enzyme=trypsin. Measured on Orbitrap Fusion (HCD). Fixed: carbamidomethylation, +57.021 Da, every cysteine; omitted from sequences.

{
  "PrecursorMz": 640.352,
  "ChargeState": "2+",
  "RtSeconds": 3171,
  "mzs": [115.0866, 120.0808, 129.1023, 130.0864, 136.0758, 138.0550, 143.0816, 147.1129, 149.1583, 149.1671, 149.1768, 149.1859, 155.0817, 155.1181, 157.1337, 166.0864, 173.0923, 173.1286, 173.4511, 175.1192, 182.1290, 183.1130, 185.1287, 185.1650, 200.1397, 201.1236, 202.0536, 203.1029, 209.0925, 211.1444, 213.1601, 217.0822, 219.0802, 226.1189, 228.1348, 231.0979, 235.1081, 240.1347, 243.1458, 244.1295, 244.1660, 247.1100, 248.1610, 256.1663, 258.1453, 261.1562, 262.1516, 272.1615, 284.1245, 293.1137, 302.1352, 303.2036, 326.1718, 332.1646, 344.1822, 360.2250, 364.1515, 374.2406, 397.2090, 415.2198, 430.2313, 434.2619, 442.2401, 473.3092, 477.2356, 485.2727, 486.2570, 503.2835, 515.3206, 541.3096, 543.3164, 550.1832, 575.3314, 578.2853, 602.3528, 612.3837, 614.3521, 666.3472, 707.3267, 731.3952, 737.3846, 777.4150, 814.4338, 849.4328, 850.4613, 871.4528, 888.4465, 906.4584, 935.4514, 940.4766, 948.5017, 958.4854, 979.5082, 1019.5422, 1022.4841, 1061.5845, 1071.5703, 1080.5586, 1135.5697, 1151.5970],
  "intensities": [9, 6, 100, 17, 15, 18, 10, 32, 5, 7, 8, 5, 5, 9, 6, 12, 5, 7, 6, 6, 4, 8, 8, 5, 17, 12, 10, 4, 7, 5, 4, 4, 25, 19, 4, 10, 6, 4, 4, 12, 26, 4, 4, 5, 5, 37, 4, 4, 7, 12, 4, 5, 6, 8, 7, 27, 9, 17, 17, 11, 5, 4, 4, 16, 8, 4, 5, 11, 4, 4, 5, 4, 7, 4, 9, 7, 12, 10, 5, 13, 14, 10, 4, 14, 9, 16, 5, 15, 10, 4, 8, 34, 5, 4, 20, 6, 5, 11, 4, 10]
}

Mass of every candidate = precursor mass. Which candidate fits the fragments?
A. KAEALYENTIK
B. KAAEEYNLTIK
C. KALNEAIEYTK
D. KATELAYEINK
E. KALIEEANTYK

D, i.e. KATELAYEINK. Count of matched b and y ions: 4 for A, 4 for B, 5 for C, 18 for D and 4 for E.

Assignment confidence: 99%
Explained peaks: y1-H2O (129.1023), y1-NH3 (130.0864), imm Y (136.0758), y1 (147.1129), b2-H2O (182.1290), b2-NH3 (183.1130), b2 (200.1397), y2-H2O (243.1458), y2-NH3 (244.1295), y2 (261.1562), b5++ (272.1615), internal ATE-H2O (284.1245), internal ATE (302.1352), internal TEL-H2O (326.1718), internal TEL (344.1822), internal AYE (364.1515), y3 (374.2406), internal ATEL (415.2198), b4 (430.2313), internal ELAY (477.2356), y4-H2O (485.2727), y4-NH3 (486.2570), y4 (503.2835), a5 (515.3206), b5 (543.3164), b6 (614.3521), y5 (666.3472), y6 (737.3846), b7 (777.4150), y7 (850.4613), b8-H2O (888.4465), b8 (906.4584), y8 (979.5082), b9 (1019.5422), y9 (1080.5586), y10 (1151.5970)